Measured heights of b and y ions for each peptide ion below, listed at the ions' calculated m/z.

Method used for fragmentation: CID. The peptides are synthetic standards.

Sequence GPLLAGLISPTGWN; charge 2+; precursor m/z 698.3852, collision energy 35
319.140	2	y2
381.250	6	b4
452.287	5	b5
509.308	3	b6
574.262	21	y5
622.392	11	b7
661.294	93	y6
735.476	100	b8
774.378	7	y7
822.508	21	b9
887.462	4	y8
944.484	7	y9
1015.521	8	y10
1020.609	4	b11
1077.630	4	b12
1263.710	27	b13

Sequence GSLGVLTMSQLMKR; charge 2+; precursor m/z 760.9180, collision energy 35
258.145	3	b3
303.214	6	y2
315.166	9	b4
414.235	13	b5
434.254	13	y3
447.238	10	y7²⁺
497.762	7	y8²⁺
527.319	9	b6
547.338	16	y4
554.304	30	y9²⁺
603.839	20	y10²⁺
628.366	12	b7
632.349	48	y11²⁺
673.862	6	b13²⁺
675.397	20	y5
688.891	33	y12²⁺
732.407	94	y13²⁺
846.439	4	b9
893.470	57	y7
974.498	9	b10
994.517	100	y8
1087.582	6	b11
1107.601	87	y9
1206.670	6	y10
1218.622	6	b12
1263.691	10	y11
1346.717	7	b13

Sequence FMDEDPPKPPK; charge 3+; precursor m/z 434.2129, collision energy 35
279.116	10	b2
332.213	53	y6²⁺
341.218	3	y3
389.727	4	y7²⁺
394.143	2	b3
454.248	4	y8²⁺
511.761	100	y9²⁺
523.186	1	b4
566.366	2	y5
577.282	12	y10²⁺
577.763	11	b10²⁺
638.213	18	b5
663.419	6	y6

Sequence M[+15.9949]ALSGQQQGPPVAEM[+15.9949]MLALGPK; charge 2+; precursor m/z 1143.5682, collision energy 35
414.271	7	y4
419.196	1	b4
485.308	7	y5
588.312	2	y11²⁺
598.392	6	y6
604.276	8	b6
685.365	4	y13²⁺
713.875	4	y14²⁺
729.433	3	y7
732.334	10	b7
777.905	3	y15²⁺
841.934	14	y16²⁺
860.393	21	b8
876.468	12	y8
905.963	5	y17²⁺
917.415	25	b9
934.474	7	y18²⁺
977.990	20	y19²⁺
1005.511	22	y9
1014.467	4	b10
1034.532	23	y20²⁺
1076.548	50	y10
1111.520	86	b11
1175.616	3	y11
1210.589	14	b12
1272.669	10	y12
1281.626	7	b13
1369.722	96	y13
1410.668	5	b14
1426.743	100	y14
1554.802	19	y15
1557.704	1	b15
1682.860	16	y16
1688.744	3	b16
1801.828	5	b17
1810.919	1	y17
1867.940	3	y18
1872.865	5	b18
1954.973	3	y19
1985.949	9	b19

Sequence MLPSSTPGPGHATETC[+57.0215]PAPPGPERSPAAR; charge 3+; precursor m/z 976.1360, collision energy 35
731.865	11	y14²⁺
771.371	32	b8
883.474	26	y8
932.952	11	y18²⁺
1078.519	5	y21²⁺
1155.556	100	y23²⁺
1206.080	16	y24²⁺
1249.596	11	y25²⁺
1293.112	5	y26²⁺
1341.638	47	y27²⁺

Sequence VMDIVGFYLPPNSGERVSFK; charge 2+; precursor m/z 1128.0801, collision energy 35
459.227	1	b4
609.317	3	y11²⁺
636.383	3	y5
665.859	1	y12²⁺
747.391	2	y13²⁺
762.385	2	b7
820.925	1	y14²⁺
822.447	3	y7
849.436	7	y15²⁺
898.970	3	y16²⁺
909.479	3	y8
925.449	9	b8
937.977	2	b17²⁺
955.512	16	y17²⁺
981.493	2	b18²⁺
1013.026	4	y18²⁺
1023.522	4	y9
1038.533	9	b9
1055.027	4	b19²⁺
1120.575	4	y10
1217.627	100	y11
1330.711	14	y12
1493.775	11	y13
1640.843	3	y14
1697.865	9	y15
1796.933	2	y16
1874.947	2	b17

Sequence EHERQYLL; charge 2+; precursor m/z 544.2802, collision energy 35
245.186	11	y2
267.109	4	b2
396.151	4	b3
408.249	5	y3
422.191	18	b6²⁺
478.733	100	b7²⁺
536.308	51	y4
680.311	4	b5
692.409	7	y5
821.452	9	y6
843.374	9	b6
956.458	4	b7

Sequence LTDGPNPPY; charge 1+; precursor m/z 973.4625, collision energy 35
279.134	5	y2
376.187	100	y3
387.187	2	b4
490.230	2	y4
587.282	9	y5
598.283	45	b6
644.304	14	y6
695.336	12	b7
759.331	12	y7
792.389	4	b8
860.378	3	y8

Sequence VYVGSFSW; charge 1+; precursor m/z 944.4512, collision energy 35
292.129	8	y2
362.207	3	b3
419.229	3	b4
439.198	4	y3
506.261	5	b5
526.230	10	y4
583.251	26	y5
653.329	62	b6
682.320	100	y6
740.361	45	b7
845.383	6	y7

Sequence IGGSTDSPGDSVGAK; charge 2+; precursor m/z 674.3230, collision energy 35
228.134	3	b3
275.171	9	y3
315.166	3	b4
374.240	3	y4
416.214	2	b5
461.272	16	y5
531.241	20	b6
560.759	2	y12²⁺
576.299	3	y6
589.270	9	y13²⁺
618.273	28	b7
633.320	7	y7
730.373	100	y8
817.405	67	y9
887.374	10	b10
932.432	44	y10
974.406	1	b11
1033.480	27	y11
1073.475	7	b12
1120.512	4	y12
1177.533	5	y13
1201.533	4	b14
1234.555	6	y14

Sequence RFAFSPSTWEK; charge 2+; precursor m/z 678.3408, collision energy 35
276.155	19	y2
304.177	3	b2
375.214	5	b3
462.235	31	y3
491.237	1	y8²⁺
522.282	30	b4
526.756	3	y9²⁺
540.767	4	b9²⁺
563.282	22	y4
600.290	1	y10²⁺
605.288	7	b10²⁺
609.314	56	b5
650.314	16	y5
706.367	2	b6
747.367	38	y6
793.399	28	b7
834.399	17	y7
894.447	90	b8
981.468	5	y8
1052.505	22	y9
1080.526	82	b9
1199.573	16	y10
1209.569	100	b10